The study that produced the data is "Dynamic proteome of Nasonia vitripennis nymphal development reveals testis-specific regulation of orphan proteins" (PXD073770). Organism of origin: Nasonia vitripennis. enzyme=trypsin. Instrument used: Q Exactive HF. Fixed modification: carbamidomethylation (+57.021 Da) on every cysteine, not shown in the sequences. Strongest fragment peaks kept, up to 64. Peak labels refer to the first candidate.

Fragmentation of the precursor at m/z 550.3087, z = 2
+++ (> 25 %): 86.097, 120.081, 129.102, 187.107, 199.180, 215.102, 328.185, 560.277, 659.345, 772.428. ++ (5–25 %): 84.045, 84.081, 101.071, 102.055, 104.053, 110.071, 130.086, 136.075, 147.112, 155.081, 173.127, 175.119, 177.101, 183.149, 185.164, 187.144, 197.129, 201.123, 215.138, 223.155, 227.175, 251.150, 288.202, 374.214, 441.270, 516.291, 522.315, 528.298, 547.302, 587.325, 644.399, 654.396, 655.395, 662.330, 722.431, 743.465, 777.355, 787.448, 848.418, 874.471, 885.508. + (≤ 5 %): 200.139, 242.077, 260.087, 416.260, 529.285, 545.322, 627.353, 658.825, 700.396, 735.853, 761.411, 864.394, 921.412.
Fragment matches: {"Imm-E-H2O": 84.045, "Imm-L/I": 86.097, "Imm-Q": 101.071, "Imm-E": 102.055, "y(1)": 175.119, "a(2)": 187.107, "int(IL-CO)": 199.180, "b(2)": 215.102, "int(IL)": 227.175, "b(3)": 328.185, "y(3)": 374.214, "b(4)": 441.270, "y(5)": 560.277, "y(6)": 659.345, "y(7)": 772.428, "y(8)": 885.508}
Putative IDs:
1. DVILVGEQAR [99%]
Elemental formula: C47H82N14O16 | Calculated mass: 1098.6033 Da | Precursor mass error: -0.4 ppm | Explained intensity: 50% | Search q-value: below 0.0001 | Protein: guanylate cyclase (A0A7M7G4L7) | Location: 445-454 | Precursor neutral mass: 1098.603 Da